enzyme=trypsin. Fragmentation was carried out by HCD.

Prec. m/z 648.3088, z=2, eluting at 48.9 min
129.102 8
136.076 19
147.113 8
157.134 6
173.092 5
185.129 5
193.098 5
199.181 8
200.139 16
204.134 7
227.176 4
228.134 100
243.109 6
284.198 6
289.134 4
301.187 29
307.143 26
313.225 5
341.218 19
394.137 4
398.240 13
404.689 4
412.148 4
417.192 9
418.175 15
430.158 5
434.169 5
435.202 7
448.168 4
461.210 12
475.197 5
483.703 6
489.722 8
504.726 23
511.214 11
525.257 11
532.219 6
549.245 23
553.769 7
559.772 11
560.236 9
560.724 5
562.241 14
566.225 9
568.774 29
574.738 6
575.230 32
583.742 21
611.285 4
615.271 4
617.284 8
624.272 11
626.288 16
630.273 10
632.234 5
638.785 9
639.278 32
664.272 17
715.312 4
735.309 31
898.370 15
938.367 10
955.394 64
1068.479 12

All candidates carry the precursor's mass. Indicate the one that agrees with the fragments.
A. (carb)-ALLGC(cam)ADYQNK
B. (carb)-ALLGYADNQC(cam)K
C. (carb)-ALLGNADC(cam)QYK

Answer: B

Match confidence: 0.99
Peak labels:
  129.102 y1-H2O
  136.076 immonium Y
  147.113 y1
  199.181 LL-CO internal
  200.139 a2
  227.176 LL internal
  228.134 b2
  243.109 NQ internal
  284.198 LLG internal
  289.134 y2-H2O
  307.143 y2
  313.225 a3
  341.218 b3
  398.240 b4
  417.192 y3-H2O
  418.175 y3-NH3
  435.202 y3
  532.219 y4-NH3
  549.245 y4
  664.272 y5
  735.309 y6
  898.370 y7
  938.367 y8-NH3
  955.394 y8
  1068.479 y9